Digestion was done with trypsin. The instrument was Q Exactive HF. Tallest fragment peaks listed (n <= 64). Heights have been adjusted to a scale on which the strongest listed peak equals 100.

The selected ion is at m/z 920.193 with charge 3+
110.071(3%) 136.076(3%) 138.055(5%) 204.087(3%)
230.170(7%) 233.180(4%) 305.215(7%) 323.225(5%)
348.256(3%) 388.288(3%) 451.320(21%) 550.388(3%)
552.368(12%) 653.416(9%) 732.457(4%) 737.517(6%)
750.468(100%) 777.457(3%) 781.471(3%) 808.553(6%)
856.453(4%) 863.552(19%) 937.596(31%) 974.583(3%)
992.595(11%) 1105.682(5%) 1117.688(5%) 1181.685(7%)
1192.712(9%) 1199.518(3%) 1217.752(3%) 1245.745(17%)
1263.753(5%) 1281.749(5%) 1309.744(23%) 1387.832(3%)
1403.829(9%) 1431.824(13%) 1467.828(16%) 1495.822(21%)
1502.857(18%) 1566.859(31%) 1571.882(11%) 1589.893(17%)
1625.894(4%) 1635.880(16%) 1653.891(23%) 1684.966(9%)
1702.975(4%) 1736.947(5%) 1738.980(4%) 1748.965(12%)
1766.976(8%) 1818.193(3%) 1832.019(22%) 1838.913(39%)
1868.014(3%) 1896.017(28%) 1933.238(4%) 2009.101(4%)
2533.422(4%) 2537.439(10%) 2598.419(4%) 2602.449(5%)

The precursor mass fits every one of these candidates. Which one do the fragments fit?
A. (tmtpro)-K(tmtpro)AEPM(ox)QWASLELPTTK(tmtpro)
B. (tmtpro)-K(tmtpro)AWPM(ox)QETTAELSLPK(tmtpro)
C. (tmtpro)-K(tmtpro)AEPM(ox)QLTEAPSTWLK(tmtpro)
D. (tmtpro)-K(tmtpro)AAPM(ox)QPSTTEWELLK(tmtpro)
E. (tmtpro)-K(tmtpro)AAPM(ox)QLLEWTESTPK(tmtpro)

A
The counts of b and y ions that match are 20 for A, 5 for B, 7 for C, 6 for D and 4 for E.

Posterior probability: 0.99
Annotation: 305.215 -> whole tag | 451.320 -> y1+ | 552.368 -> y2+ | 653.416 -> y3+ | 732.457 -> y4-H2O+ | 737.517 -> b1+ | 750.468 -> y4+ | 808.553 -> b2+ | 863.552 -> y5+ | 937.596 -> b3+ | 974.583 -> y6-H2O+ | 992.595 -> y6+ | 1105.682 -> y7+ | 1117.688 -> b5-CH4SO+ | 1181.685 -> b5+ | 1192.712 -> y8+ | 1245.745 -> y9-H2O+ | 1263.753 -> y9+ | 1281.749 -> a6+ | 1309.744 -> b6+ | 1431.824 -> y10-H2O+ | 1467.828 -> a7+ | 1495.822 -> b7+ | 1502.857 -> b8-CH4SO+ | 1566.859 -> b8+ | 1589.893 -> b9-CH4SO+ | 1625.894 -> a9+ | 1635.880 -> b9-H2O+ | 1653.891 -> b9+ | 1702.975 -> b10-CH4SO+ | 1738.980 -> a10+ | 1748.965 -> b10-H2O+ | 1766.976 -> b10+ | 1832.019 -> b11-CH4SO+ | 1868.014 -> a11+ | 1896.017 -> b11+ | 2009.101 -> b12+